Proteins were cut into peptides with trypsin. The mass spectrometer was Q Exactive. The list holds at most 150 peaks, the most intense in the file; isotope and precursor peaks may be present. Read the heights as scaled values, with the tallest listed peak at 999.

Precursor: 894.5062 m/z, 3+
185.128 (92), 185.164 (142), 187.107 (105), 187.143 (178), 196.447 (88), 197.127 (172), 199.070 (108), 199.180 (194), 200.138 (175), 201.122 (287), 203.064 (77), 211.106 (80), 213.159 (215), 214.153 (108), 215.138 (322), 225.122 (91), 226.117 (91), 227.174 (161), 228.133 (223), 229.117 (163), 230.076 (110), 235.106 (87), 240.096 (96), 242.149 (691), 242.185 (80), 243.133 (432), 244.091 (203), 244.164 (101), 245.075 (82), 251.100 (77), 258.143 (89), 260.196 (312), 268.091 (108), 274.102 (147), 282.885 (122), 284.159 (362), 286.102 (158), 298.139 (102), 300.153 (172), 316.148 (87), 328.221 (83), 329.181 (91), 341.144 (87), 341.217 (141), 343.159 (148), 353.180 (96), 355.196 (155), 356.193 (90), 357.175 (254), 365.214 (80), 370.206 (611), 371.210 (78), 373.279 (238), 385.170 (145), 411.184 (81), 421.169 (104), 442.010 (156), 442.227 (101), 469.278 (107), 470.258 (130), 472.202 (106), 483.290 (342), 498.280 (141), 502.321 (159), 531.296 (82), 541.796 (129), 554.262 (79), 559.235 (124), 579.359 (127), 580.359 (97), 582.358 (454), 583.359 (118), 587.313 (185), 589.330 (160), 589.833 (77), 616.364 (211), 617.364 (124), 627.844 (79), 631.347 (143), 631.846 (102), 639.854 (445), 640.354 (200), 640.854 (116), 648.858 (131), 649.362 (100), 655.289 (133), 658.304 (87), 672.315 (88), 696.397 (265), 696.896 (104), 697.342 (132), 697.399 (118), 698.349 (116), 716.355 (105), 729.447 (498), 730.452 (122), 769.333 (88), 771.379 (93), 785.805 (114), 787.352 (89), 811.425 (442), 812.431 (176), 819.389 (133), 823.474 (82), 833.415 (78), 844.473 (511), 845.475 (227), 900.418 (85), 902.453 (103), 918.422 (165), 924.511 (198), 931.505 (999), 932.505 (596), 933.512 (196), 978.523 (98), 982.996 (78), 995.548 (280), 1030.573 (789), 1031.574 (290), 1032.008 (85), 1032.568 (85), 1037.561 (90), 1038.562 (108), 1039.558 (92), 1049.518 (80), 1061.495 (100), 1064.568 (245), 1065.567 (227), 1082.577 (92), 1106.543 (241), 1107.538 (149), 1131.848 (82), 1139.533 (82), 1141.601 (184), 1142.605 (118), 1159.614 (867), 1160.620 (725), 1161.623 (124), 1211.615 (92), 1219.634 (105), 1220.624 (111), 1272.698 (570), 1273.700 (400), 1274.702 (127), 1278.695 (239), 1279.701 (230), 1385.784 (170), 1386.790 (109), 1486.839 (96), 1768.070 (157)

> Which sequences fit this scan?
IQQLVNDIASLTLLEVSDLNELLK (confidence 0.99)

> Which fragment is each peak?
185.128: internal IA
185.164: internal LV-CO
187.107: internal VS
187.143: y3++
197.127: internal LT-H2O
199.180: internal LL-CO
200.138: internal LN-CO
201.122: internal SL
203.064: internal SD
213.159: internal LV
214.153: a2
215.138: internal LT
225.122: b2-NH3
227.174: internal LL
228.133: internal LN
229.117: internal DI
230.076: internal ND
242.149: b2
242.185: y2-H2O
243.133: internal LE
244.091: internal NE
260.196: y2
298.139: internal EVS-H2O
300.153: internal DIA
316.148: internal EVS
328.221: internal LTL
341.217: internal QLV
343.159: internal NDI
353.180: b3-NH3
357.175: internal LNE
370.206: b3
371.210: b3 isotope
373.279: y3
442.227: internal LVND
469.278: internal QQLV
470.258: internal LNEL
472.202: internal DLNE
483.290: b4
502.321: y4
582.358: b5
583.359: b5 isotope
616.364: y5
617.364: y5 isotope
627.844: y11-H2O++
696.397: b6
697.399: b6 isotope
729.447: y6
730.452: y6 isotope
811.425: b7
812.431: b7 isotope
844.473: y7
845.475: y7 isotope
924.511: b8
931.505: y8
932.505: y8 isotope
933.512: y8 2nd isotope
978.523: b9-NH3
995.548: b9
1030.573: y9
1031.574: y9 isotope
1064.568: b10-H2O
1065.567: b10-H2O isotope
1082.577: b10
1141.601: y10-H2O
1142.605: y10-H2O isotope
1159.614: y10
1160.620: y10 isotope
1161.623: y10 2nd isotope
1272.698: y11
1273.700: y11 isotope
1274.702: y11 2nd isotope
1278.695: b12-H2O
1279.701: b12-H2O isotope
1385.784: y12
1386.790: y12 isotope
1486.839: y13